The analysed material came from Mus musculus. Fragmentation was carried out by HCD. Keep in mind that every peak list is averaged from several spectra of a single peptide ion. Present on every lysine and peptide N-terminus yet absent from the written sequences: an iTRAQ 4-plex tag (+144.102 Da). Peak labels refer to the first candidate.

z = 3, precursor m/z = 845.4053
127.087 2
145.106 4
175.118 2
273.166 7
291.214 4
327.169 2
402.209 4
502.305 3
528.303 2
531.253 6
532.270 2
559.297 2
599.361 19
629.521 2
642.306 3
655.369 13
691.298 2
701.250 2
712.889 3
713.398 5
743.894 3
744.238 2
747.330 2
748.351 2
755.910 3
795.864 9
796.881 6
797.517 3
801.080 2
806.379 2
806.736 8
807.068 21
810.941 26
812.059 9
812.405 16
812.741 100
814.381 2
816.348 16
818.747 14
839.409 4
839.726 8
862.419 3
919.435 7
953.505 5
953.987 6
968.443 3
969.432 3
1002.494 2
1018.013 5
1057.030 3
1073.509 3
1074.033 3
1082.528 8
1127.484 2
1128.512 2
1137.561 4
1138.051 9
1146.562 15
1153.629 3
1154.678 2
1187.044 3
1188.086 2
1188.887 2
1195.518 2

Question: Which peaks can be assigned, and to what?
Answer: 145.106 whole tag, 273.166 b1, 291.214 y1, 402.209 b2, 502.305 y3, 531.253 b3, 599.361 y4, 642.306 b10-H3PO4++, 655.369 y10++, 691.298 b10++, 712.889 y11++, 713.398 y5, 747.330 b5, 810.941 y13++, 812.741 prec-H3PO4+++, 816.348 b6-H3PO4, 839.409 prec-H2O+++, 839.726 prec-NH3+++, 862.419 b14-H3PO4++, 919.435 b15-H3PO4++, 953.505 y16-H3PO4++, 1002.494 y16++, 1018.013 y17-H3PO4++, 1073.509 b18-H3PO4++, 1082.528 y18-H3PO4++, 1127.484 b9-H3PO4, 1153.629 y9

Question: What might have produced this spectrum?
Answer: QEESES[+79.9663]PVDRPLTENPPNK
Assignment confidence: 98%
Also possible: n/a

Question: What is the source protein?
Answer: SRSF protein kinase 1 (Srpk1, O70551), residues 306 to 324.

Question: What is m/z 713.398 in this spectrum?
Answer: m/z 713.398 = y5; the last 5 residues (NPPNK), charge 1+.

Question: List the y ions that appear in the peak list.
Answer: y1, y3, y4, y5, y9, y10, y11, y13 and y16.

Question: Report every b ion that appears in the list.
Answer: b1, b2, b3, b5 and b10.